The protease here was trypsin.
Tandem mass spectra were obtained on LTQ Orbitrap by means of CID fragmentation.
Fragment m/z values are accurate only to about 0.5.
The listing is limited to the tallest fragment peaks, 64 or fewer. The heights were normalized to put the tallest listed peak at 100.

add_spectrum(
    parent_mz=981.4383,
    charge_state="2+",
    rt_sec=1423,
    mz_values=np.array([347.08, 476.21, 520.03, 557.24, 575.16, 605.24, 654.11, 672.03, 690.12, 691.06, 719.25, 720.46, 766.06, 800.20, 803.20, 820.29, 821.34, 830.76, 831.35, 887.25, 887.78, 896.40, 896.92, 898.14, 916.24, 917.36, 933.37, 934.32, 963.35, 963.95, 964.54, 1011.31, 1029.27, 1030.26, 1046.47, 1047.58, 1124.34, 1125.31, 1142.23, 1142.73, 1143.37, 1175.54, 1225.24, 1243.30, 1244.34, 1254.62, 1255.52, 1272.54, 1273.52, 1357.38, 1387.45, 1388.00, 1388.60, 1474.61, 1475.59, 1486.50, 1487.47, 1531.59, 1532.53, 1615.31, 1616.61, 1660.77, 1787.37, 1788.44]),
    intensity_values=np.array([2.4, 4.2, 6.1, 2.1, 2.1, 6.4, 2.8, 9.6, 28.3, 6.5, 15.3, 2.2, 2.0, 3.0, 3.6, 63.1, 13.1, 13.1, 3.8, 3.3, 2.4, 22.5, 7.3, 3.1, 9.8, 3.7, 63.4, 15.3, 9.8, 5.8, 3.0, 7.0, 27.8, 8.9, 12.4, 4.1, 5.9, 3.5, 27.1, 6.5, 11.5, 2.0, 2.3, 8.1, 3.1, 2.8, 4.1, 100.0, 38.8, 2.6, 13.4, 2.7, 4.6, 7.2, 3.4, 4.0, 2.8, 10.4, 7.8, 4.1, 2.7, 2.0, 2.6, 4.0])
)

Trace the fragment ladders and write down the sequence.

The precursor ion (m/z 981.4383, charge 2+) has a neutral mass of 1960.862 Da.

We read the y series from the C-terminus, starting from water plus a proton (19.018):
y? 347.08: +328.06 = an open gap
y? 476.21: +129.13 = E
y? 605.24: +129.03 = E
y? 719.25: +114.01 = N
y? 820.29: +101.04 = T
y? 933.37: +113.08 = L/I
y? 1046.47: +113.10 = L/I
y? 1175.54: +129.07 = E
y? 1272.54: +97.00 = P
y? 1387.45: +114.91 = D
y? 1474.61: +87.16 = S
y? 1531.59: +56.98 = G
y? 1660.77: +129.18 = E
The last y ion falls 301.10 short of MH+, which corresponds to a gap that may be D + W (this step gives no order)

b series | from N-terminus | start H+ (1.007):
b? 575.16: +574.15 = an open gap
b? 690.12: +114.96 = D
b? 916.24: +226.12 = a gap that may be E + P, or L/I + L/I (this step gives no order)
b? 1029.27: +113.03 = L/I
b? 1243.30: +214.03 = a gap that may be D + V, or L/I + T (this step gives no order)
b? 1486.50: +243.20 = a gap that may be D + K/Q, or E + N, or G + W, or R + S (this step gives no order)

Partial sequence: <301.10>EGSDPELLTNEE<328.06>. Read L as L or I.

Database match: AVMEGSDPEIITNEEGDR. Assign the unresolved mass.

The gap of 301.10 is AVM, calculated 301.146.
The gap of 328.06 is GDR, calculated 328.150.
Calculated mass 1960.868 Da; observed 1960.862 Da.

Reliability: very high
Peak labels: y(3) at 347.08, y(4) at 476.21, y(5) at 605.24, y(6) at 719.25, y(7) at 820.29, y(8) at 933.37, y(9) at 1046.47, y(10) at 1175.54, y(11) at 1272.54, y(12) at 1387.45, y(13) at 1474.61, y(14) at 1531.59, y(15) at 1660.77, y(15)(2+) at 830.76, y(16)(2+) at 896.40, b(6) at 575.16, b(7) at 690.12, b(9) at 916.24, b(10) at 1029.27, b(12) at 1243.30, b(14) at 1486.50, y(7)-NH3 at 803.20, y(11)-H2O at 1254.62, y(11)-NH3 at 1255.52, y(16)-H2O(2+) at 887.25, b(6)-H2O at 557.24, b(7)-H2O at 672.03, b(10)-H2O at 1011.31, b(7) 13C at 691.06, y(7) 13C at 821.34, b(9) 13C at 917.36, y(8) 13C at 934.32, b(10) 13C at 1030.26, y(9) 13C at 1047.58, b(12) 13C at 1244.34, y(11) 13C at 1273.52, y(13) 13C at 1475.59, b(14) 13C at 1487.47, y(14) 13C at 1532.53